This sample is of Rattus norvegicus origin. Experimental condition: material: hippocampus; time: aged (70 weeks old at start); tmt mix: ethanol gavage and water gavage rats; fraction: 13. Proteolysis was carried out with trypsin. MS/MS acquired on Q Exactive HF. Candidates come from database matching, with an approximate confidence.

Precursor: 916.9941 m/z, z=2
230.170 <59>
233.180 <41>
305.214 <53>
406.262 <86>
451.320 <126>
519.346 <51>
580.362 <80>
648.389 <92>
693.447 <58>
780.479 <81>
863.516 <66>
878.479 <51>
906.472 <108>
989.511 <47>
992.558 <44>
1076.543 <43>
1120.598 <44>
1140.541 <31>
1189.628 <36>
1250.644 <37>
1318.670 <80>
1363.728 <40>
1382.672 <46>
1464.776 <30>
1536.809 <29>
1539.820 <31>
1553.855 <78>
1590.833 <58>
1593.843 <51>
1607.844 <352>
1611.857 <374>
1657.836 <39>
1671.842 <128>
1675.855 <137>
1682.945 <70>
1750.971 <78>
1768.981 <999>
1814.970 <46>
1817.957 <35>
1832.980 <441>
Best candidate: (tmtpro)-TLEEEM(ox)SLEK(tmtpro)
Estimated confidence: 99%
Formula: C66[13C]14H135N13[15N]4O28S; Calculated monoisotopic mass: 1831.9734 Da; Precursor mass error: +0.1 ppm; Intensity explained: 39%; Bond coverage: 8 of 9; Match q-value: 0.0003; Measured neutral mass: 1831.974 Da; Order not fixed by the main ion series: none
Fragment annotation:
1832.98 precursor
451.32 y1
906.47 b5
648.39 b3
406.26 b1
780.48 y4
580.36 y2
1318.67 b9-CH4SO
863.52 y5-CH4SO
693.45 y3
305.21 whole tag
878.48 a5
519.35 b2
989.51 b6-CH4SO
1382.67 b9
992.56 y6-CH4SO
1076.54 b7-CH4SO
1363.73 y9-CH4SO
1250.64 y8-CH4SO
1189.63 b8-CH4SO
1140.54 b7